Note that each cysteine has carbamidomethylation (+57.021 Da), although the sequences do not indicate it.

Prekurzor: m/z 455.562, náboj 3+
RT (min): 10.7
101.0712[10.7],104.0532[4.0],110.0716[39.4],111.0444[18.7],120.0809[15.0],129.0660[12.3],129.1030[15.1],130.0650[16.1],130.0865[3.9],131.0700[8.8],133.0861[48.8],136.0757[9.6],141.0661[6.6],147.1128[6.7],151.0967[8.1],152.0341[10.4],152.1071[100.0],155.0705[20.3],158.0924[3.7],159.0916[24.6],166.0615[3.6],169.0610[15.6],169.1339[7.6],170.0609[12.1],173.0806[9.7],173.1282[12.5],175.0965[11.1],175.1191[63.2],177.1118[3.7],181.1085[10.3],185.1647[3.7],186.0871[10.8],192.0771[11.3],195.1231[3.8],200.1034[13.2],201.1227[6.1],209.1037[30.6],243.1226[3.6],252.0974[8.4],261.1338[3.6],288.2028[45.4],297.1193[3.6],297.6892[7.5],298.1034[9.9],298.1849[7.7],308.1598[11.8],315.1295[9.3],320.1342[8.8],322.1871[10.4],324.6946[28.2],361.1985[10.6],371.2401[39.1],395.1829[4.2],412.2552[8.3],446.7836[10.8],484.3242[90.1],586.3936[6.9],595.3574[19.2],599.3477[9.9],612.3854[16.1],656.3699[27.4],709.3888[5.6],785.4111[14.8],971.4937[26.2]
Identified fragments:
- y1 +R, 175.12
- y2 +K[+68.0262], 371.24
- y3 +I, 484.32
- y4 +D, 599.35
- y5 +G, 656.37
- y6 +E, 785.41
- y7 +W, 971.49
- b2 +GQ, 186.09
- b2-NH3, 169.06
- a2, 158.09
- AHW internal, 395.18
- imm Q, 101.07
- imm H, 110.07
- imm W, 159.09
Leading candidate: GQAHWEGDIK[+68.0262]R - 99%
Bonds covered: 8 of 10
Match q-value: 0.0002
Species: Escherichia coli
Residues whose order the peaks leave open: G1-Q2, A3-H4

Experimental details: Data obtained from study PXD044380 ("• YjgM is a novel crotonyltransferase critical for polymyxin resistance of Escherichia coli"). The sample comes from Escherichia coli. Conditions of this sample: material: whole-cell protein; genotype: wild type; extract: crotonyl-lysine peptide enrichment. Digestion of the proteins employed trypsin. These are HCD spectra acquired on Q Exactive.